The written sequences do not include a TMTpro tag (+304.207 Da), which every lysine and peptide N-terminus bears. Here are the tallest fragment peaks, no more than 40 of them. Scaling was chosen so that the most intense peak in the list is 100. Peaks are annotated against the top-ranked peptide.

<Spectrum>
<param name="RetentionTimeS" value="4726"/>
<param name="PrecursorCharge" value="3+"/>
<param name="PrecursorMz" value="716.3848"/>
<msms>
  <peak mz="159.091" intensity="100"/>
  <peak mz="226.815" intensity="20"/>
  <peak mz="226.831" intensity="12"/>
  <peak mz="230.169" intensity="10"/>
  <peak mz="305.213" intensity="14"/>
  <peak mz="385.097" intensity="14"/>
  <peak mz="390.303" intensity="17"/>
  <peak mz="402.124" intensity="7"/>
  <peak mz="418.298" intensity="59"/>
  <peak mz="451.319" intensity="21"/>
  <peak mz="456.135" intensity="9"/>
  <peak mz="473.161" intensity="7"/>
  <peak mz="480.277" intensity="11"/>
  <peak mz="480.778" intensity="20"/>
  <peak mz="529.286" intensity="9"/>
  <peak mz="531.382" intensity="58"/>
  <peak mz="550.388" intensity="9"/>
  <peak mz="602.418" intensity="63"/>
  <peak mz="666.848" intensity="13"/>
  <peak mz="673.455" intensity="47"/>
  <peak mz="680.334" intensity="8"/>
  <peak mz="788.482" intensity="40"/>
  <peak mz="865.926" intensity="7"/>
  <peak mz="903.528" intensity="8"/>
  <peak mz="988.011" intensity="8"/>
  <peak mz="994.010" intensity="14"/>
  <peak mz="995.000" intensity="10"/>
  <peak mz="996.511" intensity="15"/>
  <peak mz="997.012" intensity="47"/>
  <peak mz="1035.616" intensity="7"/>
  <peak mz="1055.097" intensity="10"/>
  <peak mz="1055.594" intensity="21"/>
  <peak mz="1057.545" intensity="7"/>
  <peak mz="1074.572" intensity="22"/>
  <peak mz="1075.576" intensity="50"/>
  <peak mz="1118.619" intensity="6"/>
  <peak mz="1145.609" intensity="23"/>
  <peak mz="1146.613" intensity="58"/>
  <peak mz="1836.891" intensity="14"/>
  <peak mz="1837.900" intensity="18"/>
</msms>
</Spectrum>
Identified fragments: 451.32 y1 +K, 550.39 y2 +V, 680.33 y9^2+, 418.30 b1 +I, 531.38 b2 +I, 602.42 b3 +A, 673.46 b4 +A, 788.48 b5 +D, 1074.57 b8 +NGD, 1145.61 b9 +A, 1057.55 b8-NH3, 390.30 a1, 402.12 int. DNGD, 159.09 immonium W, 305.21 intact tag
Candidates, best first:
1) IIAADNGDAWVEVK with a potassium ion in place of a proton (+37.956 Da); the site is not settled (0.90)

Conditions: The digestion used trypsin. MS/MS acquired on Orbitrap Fusion Lumos.